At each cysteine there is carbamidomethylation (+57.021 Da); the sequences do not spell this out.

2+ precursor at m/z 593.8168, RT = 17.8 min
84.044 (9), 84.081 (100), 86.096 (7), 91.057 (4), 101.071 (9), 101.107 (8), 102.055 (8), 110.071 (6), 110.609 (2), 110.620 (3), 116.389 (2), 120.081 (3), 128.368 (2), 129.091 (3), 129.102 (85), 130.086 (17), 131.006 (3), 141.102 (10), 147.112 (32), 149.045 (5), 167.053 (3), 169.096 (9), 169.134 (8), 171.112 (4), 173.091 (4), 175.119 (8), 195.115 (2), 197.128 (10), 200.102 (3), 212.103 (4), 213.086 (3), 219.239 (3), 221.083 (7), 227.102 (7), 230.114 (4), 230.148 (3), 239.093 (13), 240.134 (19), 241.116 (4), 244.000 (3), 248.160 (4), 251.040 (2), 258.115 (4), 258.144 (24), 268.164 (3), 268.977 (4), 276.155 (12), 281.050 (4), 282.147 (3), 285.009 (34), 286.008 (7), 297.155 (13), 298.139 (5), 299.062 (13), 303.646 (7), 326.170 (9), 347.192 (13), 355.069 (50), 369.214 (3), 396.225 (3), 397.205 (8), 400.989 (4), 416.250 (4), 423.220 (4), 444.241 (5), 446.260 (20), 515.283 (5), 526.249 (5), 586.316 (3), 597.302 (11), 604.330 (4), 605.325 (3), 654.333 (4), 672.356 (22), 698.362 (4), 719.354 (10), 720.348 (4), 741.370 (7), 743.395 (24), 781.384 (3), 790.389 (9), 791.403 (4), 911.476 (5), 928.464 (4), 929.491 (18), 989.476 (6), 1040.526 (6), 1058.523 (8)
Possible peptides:
* KIN[+0.9840]SAPPTETK 0.65
Explained peaks:
y1 147.112
y2 248.160
y6 672.356
y7 743.395
y10 1058.523
b4 444.241
b5 515.283
b5++ 258.144
b10 1040.526
y1-H2O 129.102
y1-NH3 130.086
y2-H2O 230.148
b8-NH3++ 397.205
a1 101.107
a4 416.250
int(PPTET) 526.249
imm(E-H2O) 84.044
imm(K-NH3) 84.081
imm(L/I) 86.096
imm(E) 102.055

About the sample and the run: The study's record names Caenorhabditis elegans and Homo sapiens. Digestion enzyme: trypsin. Spectra from Q Exactive HF, fragmentation method HCD.